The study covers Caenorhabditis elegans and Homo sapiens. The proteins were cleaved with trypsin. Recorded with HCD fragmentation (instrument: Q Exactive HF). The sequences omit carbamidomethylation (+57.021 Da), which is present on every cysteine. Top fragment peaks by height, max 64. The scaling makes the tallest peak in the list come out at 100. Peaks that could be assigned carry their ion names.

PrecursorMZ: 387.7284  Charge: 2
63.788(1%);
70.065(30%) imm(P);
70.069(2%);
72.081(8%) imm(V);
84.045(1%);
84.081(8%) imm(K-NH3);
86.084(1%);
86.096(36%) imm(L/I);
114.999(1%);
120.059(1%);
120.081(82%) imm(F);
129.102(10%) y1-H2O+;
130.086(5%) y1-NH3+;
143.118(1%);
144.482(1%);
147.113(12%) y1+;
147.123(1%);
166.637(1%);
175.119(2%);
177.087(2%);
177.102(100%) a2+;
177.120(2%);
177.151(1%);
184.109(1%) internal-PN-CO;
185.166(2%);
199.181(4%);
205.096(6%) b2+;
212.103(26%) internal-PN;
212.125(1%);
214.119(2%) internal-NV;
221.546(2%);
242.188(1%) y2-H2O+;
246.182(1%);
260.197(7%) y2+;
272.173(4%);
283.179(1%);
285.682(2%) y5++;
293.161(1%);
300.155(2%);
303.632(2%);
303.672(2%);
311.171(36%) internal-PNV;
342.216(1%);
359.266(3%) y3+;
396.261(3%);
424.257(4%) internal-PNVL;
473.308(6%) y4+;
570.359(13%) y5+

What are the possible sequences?
GFPNVLK
Probability correct: 95%

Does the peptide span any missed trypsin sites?
There are none.

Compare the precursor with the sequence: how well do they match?
A theoretical m/z of 387.7291 puts the error at -1.7 ppm.

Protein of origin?
Mpv17-like protein 2 (MPV17L2, Q567V2, Homo sapiens), residues 94 to 100.

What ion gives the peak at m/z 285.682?
For m/z 285.682, the assignment is y5++: the last 5 residues (PNVLK), charge 2+.